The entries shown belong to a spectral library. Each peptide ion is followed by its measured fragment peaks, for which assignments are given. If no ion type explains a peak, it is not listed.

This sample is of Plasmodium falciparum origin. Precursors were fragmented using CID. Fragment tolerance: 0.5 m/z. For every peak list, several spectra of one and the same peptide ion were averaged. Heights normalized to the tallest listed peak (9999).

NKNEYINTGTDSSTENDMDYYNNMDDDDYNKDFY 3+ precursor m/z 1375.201
762.47: 3270 b6,
1065.71: 4699 b19(2+),
1228.70: 3885 b21(2+),
1250.57: 5762 b11,
1260.07: 9788 b32-H2O(3+),
1300.34: 3293 y20(2+),
1337.78: 9663 b12,
1342.82: 4632 b23(2+),
1437.80: 3684 y23(2+),
1440.67: 4292 y11,
1465.97: 5340 b25(2+),
1554.65: 6751 y12,
1555.68: 3713 y12 isotope,
1574.04: 5164 y26(2+),
1580.92: 2984 b27(2+),
1624.83: 3753 y27(2+),
1638.16: 4515 b28(2+),
1654.93: 5781 b15,
1668.71: 9999 y13,
1738.61: 3446 y29(2+),
1831.79: 7235 y14,
1832.76: 6716 y14 isotope,
1898.54: 7388 b32(2+),
1994.88: 3911 y15,
1995.93: 3053 y15 isotope
Probability correct: 0.99